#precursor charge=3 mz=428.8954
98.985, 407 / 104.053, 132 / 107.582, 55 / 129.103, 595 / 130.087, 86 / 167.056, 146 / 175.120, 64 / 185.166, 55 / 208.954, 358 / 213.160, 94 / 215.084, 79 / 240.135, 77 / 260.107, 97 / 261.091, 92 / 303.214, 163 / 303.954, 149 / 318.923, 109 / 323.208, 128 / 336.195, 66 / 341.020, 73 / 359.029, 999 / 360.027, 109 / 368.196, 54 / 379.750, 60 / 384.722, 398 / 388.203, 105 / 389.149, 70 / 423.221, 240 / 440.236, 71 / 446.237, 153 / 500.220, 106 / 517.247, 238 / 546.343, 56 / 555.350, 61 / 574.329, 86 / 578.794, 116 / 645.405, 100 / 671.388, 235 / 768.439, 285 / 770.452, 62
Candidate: KGAMEPPKGNQK
How sure: 99%
Also possible: none close
PTMs: none; Formula: C54H93N17O17S; Theoretical neutral mass: 1283.6656 Da; Bond coverage: 6 of 11; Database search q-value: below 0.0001; Observed mass: 1283.664 Da; Residues the ladder does not order: G2-M4, G9-K12
Fragment matches: 104.053 -> imm M, 129.103 -> y1-18, 130.087 -> y1-17, 240.135 -> b3-17, 260.107 -> int(GAM), 323.208 -> int(PPK), 336.195 -> y6(2+), 384.722 -> y7(2+), 388.203 -> b4, 389.149 -> int(GAME), 423.221 -> p-17(3+), 440.236 -> y8-18(2+), 446.237 -> y4, 500.220 -> b5-17, 517.247 -> b5, 574.329 -> y5, 578.794 -> y11(2+), 671.388 -> y6, 768.439 -> y7

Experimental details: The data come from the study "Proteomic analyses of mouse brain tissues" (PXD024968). The sample analysed here came from Mus musculus. Proteolysis was carried out with trypsin. Acquired on Q Exactive HF with HCD.